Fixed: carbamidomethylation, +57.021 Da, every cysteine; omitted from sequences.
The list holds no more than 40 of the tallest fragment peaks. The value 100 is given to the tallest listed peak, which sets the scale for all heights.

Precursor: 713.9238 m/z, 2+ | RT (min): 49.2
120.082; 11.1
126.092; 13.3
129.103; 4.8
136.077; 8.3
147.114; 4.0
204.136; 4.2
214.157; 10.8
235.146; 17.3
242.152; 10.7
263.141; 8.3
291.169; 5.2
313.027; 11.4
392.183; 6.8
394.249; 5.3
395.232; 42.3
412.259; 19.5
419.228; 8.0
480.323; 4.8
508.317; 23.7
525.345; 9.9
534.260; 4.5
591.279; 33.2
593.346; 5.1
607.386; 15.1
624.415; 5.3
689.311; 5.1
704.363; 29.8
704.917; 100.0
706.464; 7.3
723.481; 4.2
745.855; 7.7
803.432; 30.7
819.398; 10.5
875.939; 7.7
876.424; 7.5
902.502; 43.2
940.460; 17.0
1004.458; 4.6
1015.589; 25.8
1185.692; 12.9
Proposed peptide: QLK(ac)IVVLGDGASGK 95%
PTMs: acetylation on K3
Elemental formula: C63H111N17O20
Calculated mass: 1425.8191 Da
Mass error: +9.7 ppm
Bond coverage: 11 of 13
Protein's organism: Homo sapiens
Order not shown by the fragments: Q1-L2, G10-A11
Peak assignments: 126.092 = Imm-K(ac)-NH3, 129.103 = y1-H2O+, 147.114 = y1+, 204.136 = y2+, 214.157 = a2+, 242.152 = b2+, 291.169 = y3+, 394.249 = b3-H2O+, 395.232 = b3-NH3+, 412.259 = b3+, 419.228 = y5+, 508.317 = b4-NH3+, 525.345 = b4+, 534.260 = y6+, 591.279 = y7+, 593.346 = y12++, 607.386 = b5-NH3+, 624.415 = b5+, 704.363 = y8+, 704.917 = p-H2O++, 723.481 = b6+, 803.432 = y9+, 902.502 = y10+, 1015.589 = y11+, 1185.692 = y12+

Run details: Taxonomy: Homo sapiens. Proteins were cut into peptides with trypsin. Spectra were acquired by HCD fragmentation.